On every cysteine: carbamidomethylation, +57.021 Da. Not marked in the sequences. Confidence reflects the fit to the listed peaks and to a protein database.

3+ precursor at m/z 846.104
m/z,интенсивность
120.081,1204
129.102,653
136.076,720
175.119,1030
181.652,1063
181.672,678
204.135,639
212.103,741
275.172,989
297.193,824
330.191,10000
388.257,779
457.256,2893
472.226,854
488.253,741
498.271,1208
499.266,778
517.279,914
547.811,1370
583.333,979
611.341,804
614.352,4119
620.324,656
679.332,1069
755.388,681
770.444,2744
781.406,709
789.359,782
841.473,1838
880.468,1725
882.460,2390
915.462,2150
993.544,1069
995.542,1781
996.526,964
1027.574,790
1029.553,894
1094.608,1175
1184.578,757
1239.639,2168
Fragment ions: 120.081: imm. F; 129.102: y1-H2O+; 488.253: b5+; 620.324: y12++; 789.359: b8+; 915.462: y8+; 1184.578: b13+; 1239.639: y12+
Top candidate: SPFGVPGM[Oxidation]PGLAGLPGGLPDLSQMPK
Estimated probability: 0.60
Close rivals: other (0.40)
Observed mass: 2535.290 Da
Probable co-eluting peptide: TPVEAIGVDLVAGADTSVAGVPELAGK [z=3] - 204.135: y2+; 275.172: y3+; 388.257: y4+; 611.341: b6+; 614.352: y6+; 770.444: y8+; 841.473: y9+; 882.460: b9+; 995.542: b10+; 1027.574: y11+; 1094.608: b11+

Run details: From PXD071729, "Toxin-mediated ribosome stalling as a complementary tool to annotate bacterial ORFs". The sample analysed here came from Mycobacterium tuberculosis H37Rv. Peptides were produced with trypsin as the protease. Acquisition was done on Orbitrap Eclipse.